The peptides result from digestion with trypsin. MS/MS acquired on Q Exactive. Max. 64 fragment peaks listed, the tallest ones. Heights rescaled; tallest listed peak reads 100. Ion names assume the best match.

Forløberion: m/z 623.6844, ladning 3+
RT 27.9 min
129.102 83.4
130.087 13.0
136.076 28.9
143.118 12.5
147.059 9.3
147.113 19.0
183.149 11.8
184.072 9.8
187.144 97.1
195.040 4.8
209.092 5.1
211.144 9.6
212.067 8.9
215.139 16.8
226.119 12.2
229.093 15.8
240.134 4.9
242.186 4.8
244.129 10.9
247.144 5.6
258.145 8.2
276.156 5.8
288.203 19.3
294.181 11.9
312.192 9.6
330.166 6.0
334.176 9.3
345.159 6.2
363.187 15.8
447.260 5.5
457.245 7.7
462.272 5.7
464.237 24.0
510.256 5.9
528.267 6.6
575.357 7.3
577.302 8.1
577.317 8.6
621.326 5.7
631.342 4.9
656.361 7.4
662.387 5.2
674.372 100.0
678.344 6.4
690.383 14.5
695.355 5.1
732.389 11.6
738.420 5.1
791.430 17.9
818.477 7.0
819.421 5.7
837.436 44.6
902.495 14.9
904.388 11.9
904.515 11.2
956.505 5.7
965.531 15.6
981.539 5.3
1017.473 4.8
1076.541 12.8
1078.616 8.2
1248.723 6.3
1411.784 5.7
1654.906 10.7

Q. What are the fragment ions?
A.
| m/z | ion |
|---|---|
| 129.102 | y1-H2O |
| 130.087 | y1-NH3 |
| 136.076 | Y immonium |
| 147.113 | y1 |
| 183.149 | int PL-CO |
| 187.144 | a2 |
| 211.144 | int PL |
| 215.139 | b2 |
| 242.186 | int IK |
| 244.129 | int DK |
| 258.145 | y2-H2O |
| 276.156 | y2 |
| 294.181 | int PLT-H2O |
| 312.192 | int PLT |
| 330.166 | b3 |
| 334.176 | int YGL |
| 363.187 | y3 |
| 447.260 | int YGLI |
| 462.272 | int KYGL |
| 464.237 | y4 |
| 528.267 | int PLTSE |
| 577.317 | y5 |
| 621.326 | b5 |
| 656.361 | y6-H2O |
| 674.372 | y6 |
| 678.344 | b6 |
| 791.430 | b7 |
| 819.421 | y7-H2O |
| 837.436 | y7 |
| 904.515 | b8 |
| 965.531 | y8 |
| 1078.616 | y9 |
| 1248.723 | y11 |
| 1411.784 | y12 |
| 1654.906 | y14 |

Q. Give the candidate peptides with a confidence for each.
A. TLDKYGLIKYPLTSEK (99%)

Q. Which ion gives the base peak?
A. Assignment for m/z 674.372: y6, i.e. the last 6 residues (PLTSEK), charge 1+.

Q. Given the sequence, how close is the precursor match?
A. By calculation the m/z is 623.6838, which means an error of +1.0 ppm.

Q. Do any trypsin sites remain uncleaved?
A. Missed sites: 2, after K4 and K9.